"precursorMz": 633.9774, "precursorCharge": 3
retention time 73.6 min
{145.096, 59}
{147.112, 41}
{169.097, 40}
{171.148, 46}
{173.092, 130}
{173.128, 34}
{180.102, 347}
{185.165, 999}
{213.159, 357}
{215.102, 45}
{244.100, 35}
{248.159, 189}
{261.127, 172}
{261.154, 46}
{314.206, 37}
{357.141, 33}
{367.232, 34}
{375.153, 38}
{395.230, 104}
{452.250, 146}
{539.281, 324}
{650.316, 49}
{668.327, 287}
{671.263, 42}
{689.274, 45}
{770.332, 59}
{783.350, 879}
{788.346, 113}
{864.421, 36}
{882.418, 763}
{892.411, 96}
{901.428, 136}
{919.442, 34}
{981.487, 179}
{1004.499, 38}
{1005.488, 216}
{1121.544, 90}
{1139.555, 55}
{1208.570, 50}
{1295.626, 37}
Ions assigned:
m/z 145.096: int TA-CO
m/z 147.112: y1
m/z 173.092: int TA
m/z 185.165: a2
m/z 213.159: b2
m/z 215.102: int VD
m/z 248.159: y2
m/z 314.206: b3
m/z 367.232: b4-H2O
m/z 375.153: int TASD
m/z 395.230: y3
m/z 452.250: y4
m/z 539.281: y5
m/z 650.316: y6-H2O
m/z 668.327: y6
m/z 783.350: y7
m/z 882.418: y8
m/z 892.411: y18-NH3++
m/z 901.428: b10-H2O
m/z 919.442: b10
m/z 981.487: y9
m/z 1121.544: y11-H2O
m/z 1139.555: y11
m/z 1208.570: y12-H2O
Best hit: VITASDSSGTVVDESGFTK
Match probability: 0.99
Mods: none
Calculated monoisotopic mass: 1898.9109 Da
Error: -0.3 ppm
Backbone bonds with an ion: 12 of 18
From protein: NADP-specific glutamate dehydrogenase (gdhA, P00370)
Location: 258-276
Species: Escherichia coli
Residues whose order the peaks leave open: V1-I2, A4-S8, G9-T10

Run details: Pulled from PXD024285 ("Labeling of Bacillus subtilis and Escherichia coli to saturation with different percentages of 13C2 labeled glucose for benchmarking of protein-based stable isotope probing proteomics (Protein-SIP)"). The study covers Escherichia coli and Bacillus subtilis subsp. subtilis 6051-HGW. Sample conditions: strain: K12; material: cells; medium: M9 minimal medium with glucose; treatment: glucose-2-13C labeling; dose: 0% 13C2 glucose (natural abundance). Proteolytic enzyme: trypsin. Note that the data were acquired on Q Exactive Plus with HCD fragmentation.